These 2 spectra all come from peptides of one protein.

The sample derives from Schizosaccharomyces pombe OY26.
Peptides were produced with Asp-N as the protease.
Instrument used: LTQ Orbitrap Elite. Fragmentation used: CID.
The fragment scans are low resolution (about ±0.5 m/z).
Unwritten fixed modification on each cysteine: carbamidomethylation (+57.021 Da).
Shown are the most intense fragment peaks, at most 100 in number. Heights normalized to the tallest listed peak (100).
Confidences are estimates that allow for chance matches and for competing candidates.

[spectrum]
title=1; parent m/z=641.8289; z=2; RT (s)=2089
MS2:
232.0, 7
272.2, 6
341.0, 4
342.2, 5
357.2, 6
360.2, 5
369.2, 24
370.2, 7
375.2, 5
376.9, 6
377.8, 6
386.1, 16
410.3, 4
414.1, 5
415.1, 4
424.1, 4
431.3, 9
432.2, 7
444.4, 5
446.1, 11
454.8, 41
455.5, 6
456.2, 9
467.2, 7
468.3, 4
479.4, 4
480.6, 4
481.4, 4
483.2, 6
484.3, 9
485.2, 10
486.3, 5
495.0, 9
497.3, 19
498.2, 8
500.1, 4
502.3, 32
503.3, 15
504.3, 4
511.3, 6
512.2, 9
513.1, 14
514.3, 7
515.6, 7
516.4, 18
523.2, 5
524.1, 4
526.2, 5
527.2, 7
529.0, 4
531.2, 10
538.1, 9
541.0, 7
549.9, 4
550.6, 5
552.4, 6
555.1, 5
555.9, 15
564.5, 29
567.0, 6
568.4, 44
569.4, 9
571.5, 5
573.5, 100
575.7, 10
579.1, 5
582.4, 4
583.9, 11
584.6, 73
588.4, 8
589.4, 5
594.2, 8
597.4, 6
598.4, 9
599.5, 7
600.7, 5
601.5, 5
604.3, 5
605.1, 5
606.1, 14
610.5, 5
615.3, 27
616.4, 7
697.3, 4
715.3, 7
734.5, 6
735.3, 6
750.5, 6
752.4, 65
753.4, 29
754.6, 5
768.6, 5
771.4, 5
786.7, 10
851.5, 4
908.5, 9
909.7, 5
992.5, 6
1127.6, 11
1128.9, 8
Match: DGSDGVLAAKGRH
Certainty: 0.99
Close rivals: -
Labelled peaks: {"232.0": "a3", "357.2": "b4-18", "369.2": "y3", "370.2": "y3 iso1", "375.2": "b4", "414.1": "b5-18", "432.2": "b5", "454.8": "y9(2+)", "497.3": "y4", "498.2": "y4 iso1", "531.2": "b6", "555.9": "y11(2+)", "564.5": "b12(2+)", "568.4": "y5", "569.4": "y5 iso1", "584.6": "y12(2+)", "697.3": "b8-18", "715.3": "b8", "734.5": "y7-18", "752.4": "y7", "753.4": "y7 iso1", "851.5": "y8", "908.5": "y9", "909.7": "y9 iso1", "1127.6": "b12"}

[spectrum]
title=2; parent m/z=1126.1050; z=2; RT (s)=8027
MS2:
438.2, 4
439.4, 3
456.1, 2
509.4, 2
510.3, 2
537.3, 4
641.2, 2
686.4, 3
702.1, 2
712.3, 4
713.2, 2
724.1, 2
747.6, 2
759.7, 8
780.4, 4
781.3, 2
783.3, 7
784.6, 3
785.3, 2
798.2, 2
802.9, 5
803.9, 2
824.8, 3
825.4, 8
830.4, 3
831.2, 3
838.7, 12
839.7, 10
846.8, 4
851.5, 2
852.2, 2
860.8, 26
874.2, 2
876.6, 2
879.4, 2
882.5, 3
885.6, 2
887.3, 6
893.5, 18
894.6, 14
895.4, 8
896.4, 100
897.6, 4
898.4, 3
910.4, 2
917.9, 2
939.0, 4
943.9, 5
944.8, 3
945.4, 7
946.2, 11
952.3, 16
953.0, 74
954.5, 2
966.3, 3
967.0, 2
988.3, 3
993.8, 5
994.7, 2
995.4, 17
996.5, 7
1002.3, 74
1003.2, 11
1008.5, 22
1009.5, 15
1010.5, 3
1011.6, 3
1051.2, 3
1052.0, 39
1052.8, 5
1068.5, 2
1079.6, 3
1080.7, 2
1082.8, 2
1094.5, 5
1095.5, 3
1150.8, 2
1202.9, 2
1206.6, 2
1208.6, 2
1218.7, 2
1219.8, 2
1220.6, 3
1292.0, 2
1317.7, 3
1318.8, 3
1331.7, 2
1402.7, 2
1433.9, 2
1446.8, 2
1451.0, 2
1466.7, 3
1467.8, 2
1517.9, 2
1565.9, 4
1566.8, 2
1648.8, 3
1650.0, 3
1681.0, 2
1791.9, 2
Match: DPCVVPRAIPIVEAMAALVVM
Certainty: 0.98
Close rivals: -
Labelled peaks: {"825.4": "b15(2+)", "860.8": "b16(2+)", "896.4": "b17(2+)", "953.0": "b18(2+)", "1002.3": "b19(2+)", "1008.5": "b9", "1009.5": "b9 iso1", "1052.0": "b20(2+)", "1218.7": "b11", "1219.8": "b11 iso1", "1317.7": "b12", "1517.9": "b14", "1565.9": "y15-18", "1648.8": "b15"}

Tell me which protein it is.
Chorismate synthase (SPCC1223.14, O74413).

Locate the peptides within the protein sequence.
DGSDGVLAAKGRH (342-354), DPCVVPRAIPIVEAMAALVVM (355-375).

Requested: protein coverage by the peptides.
9% coverage, from 34 of 395 residues.